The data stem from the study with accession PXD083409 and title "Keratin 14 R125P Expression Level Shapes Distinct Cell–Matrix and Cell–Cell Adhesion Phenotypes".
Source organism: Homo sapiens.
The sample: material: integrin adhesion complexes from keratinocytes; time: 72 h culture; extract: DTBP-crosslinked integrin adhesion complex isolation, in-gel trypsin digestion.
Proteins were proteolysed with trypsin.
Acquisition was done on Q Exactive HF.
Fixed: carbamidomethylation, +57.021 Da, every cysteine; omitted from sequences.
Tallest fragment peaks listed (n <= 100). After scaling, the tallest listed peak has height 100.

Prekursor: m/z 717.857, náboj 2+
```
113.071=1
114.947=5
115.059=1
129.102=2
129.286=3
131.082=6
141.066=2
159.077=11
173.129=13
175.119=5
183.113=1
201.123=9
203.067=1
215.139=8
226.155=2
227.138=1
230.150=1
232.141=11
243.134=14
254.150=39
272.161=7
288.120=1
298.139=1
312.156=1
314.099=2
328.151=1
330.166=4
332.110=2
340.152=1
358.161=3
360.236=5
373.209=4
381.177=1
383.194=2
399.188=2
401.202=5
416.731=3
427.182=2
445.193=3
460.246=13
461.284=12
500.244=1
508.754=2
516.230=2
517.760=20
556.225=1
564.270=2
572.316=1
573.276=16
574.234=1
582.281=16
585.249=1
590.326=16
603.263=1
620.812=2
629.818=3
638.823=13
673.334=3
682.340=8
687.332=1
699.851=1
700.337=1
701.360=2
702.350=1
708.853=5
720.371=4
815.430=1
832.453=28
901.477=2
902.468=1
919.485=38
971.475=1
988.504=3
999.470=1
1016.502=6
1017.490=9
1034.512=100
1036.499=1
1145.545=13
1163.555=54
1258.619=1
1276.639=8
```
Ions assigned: 131.082 [a_2]; 141.066 [b_2-H2O]; 159.077 [b_2]; 173.129 [int(SL-CO)]; 175.119 [y_1]; 183.113 [int(SL-H2O)]; 201.123 [int(SL)]; 203.067 [int(N(deam)S)]; 215.139 [int(LE-CO)]; 230.150 [int(TK)]; 232.141 [y_2]; 243.134 [int(LE)]; 254.150 [b_3-H2O]; 272.161 [b_3]; 312.156 [int(SLE-H2O)]; 314.099 [int(EN(deam)S-H2O)]; 330.166 [int(SLE)]; 332.110 [int(EN(deam)S)]; 340.152 [int(LEN(deam)-H2O)]; 358.161 [int(LEN(deam))]; 360.236 [y_3]; 373.209 [a_4]; 383.194 [b_4-H2O]; 401.202 [b_4]; 416.731 [y_7 2+]; 445.193 [int(SLEN(deam))]; 460.246 [y_8 2+]; 461.284 [y_4]; 508.754 [y_9-H2O 2+]; 516.230 [b_5]; 517.760 [y_9 2+]; 572.316 [y_5-H2O]; 573.276 [y_10-H2O 2+]; 582.281 [y_10 2+]; 585.249 [b_6-H2O]; 590.326 [y_5]; 603.263 [b_6]; 629.818 [y_11-H2O 2+]; 638.823 [y_11 2+]; 673.334 [y_12-H2O 2+]; 682.340 [y_12 2+]; 701.360 [y_6-H2O]; 708.853 [prec-H2O 2+]; 815.430 [y_7-NH3]; 832.453 [y_7]; 901.477 [y_8-H2O]; 919.485 [y_8]; 1016.502 [y_9-H2O]; 1017.490 [y_9-NH3]; 1034.512 [y_9]; 1145.545 [y_10-H2O]; 1163.555 [y_10]; 1258.619 [y_11-H2O]; 1276.639 [y_11]
Interpretation: ASLEN(deam)SLEETKGR 0.99
Modifications: deamidation on N5
Explained intensity: 92%
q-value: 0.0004
Precursor neutral mass: 1433.699 Da